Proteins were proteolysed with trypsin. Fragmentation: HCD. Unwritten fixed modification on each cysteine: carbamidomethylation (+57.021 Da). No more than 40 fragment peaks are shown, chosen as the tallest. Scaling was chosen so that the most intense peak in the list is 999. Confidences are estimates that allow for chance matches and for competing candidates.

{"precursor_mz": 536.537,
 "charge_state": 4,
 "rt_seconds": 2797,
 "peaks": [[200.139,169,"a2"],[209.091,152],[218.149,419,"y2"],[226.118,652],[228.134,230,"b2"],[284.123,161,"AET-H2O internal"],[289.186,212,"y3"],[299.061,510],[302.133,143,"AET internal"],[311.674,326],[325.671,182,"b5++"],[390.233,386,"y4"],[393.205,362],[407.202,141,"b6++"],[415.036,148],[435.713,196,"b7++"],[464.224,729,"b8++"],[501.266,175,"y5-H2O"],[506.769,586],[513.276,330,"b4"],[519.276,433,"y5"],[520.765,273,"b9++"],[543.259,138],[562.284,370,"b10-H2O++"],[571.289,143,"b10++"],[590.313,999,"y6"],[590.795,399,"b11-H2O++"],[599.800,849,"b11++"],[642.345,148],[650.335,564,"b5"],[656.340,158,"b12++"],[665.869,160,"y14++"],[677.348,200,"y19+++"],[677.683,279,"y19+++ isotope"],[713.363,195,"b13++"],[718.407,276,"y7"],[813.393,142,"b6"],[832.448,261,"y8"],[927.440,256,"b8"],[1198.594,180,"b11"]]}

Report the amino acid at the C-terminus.
Lysine (K).

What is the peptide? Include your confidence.
LNERHYGGLTGLNKAETAAK
Confidence: 0.99
Also possible: none

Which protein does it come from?
Phosphoglycerate mutase 2 (PGAM2, P15259), residues 87 to 106; the same sequence is also encoded elsewhere (other genes: 2).

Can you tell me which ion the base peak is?
Ion: y6. m/z: 590.313. Corresponds to the last 6 residues (AETAAK), charge 1+.

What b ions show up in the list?
b2, b4, b5, b6, b7, b8, b9, b10, b11, b12 and b13.